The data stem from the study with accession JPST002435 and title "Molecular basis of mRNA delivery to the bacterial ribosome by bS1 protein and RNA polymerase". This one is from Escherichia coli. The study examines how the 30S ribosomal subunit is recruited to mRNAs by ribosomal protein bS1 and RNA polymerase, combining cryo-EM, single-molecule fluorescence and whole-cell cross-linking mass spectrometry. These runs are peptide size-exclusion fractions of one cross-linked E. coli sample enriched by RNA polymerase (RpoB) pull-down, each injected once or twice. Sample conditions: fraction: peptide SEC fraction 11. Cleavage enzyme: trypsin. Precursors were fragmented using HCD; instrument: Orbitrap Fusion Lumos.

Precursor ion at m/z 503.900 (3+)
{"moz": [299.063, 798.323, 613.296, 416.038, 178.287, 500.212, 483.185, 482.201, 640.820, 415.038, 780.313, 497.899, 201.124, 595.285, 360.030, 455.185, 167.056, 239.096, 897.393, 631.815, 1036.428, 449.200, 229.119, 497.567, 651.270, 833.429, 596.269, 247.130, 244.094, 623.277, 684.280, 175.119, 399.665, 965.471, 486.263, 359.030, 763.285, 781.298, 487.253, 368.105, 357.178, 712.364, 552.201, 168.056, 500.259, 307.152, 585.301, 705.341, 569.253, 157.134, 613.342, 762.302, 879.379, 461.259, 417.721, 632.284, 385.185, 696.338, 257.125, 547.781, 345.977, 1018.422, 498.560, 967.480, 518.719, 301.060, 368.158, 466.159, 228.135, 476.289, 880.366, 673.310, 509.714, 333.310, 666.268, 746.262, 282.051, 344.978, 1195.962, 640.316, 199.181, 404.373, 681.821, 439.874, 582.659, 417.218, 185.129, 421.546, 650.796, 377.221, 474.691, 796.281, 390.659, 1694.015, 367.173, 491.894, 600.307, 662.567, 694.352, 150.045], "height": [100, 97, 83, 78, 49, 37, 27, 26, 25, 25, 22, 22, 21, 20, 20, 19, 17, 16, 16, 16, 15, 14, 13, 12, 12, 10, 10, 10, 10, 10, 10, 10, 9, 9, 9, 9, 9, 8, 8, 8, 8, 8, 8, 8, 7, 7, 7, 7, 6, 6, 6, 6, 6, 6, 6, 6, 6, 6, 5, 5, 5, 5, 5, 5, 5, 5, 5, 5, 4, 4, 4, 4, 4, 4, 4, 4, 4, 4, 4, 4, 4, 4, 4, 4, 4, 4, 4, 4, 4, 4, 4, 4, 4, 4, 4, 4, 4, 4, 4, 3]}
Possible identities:
- QQQDLVNDALNVE + an aluminium ion in place of three protons (+23.958 Da) (site open) [90%]
From protein: 2-oxoglutarate dehydrogenase E1 component (sucA, P0AFG5)
Observed mass: 1508.678 Da
Fragment ions:
m/z 229.119: y(2)-H2O
m/z 247.130: y(2)
m/z 257.125: b(2)
m/z 357.178: QDL internal
m/z 367.173: b(3)-H2O
m/z 368.158: b(3)-NH3
m/z 385.185: b(3)
m/z 482.201: b(4)-H2O
m/z 483.185: b(4)-NH3
m/z 497.899: parent-H2O^3
m/z 500.212: b(4)
m/z 585.301: a(5)
m/z 595.285: b(5)-H2O
m/z 596.269: b(5)-NH3
m/z 613.296: b(5)
m/z 666.268: y(6)-H2O
m/z 684.280: y(6)
m/z 694.352: b(6)-H2O
m/z 712.364: b(6)
m/z 780.313: y(7)-H2O
m/z 781.298: y(7)-NH3
m/z 798.323: y(7)
m/z 879.379: y(8)-H2O
m/z 880.366: y(8)-NH3
m/z 897.393: y(8)
m/z 1018.422: b(9)-H2O
m/z 1036.428: b(9)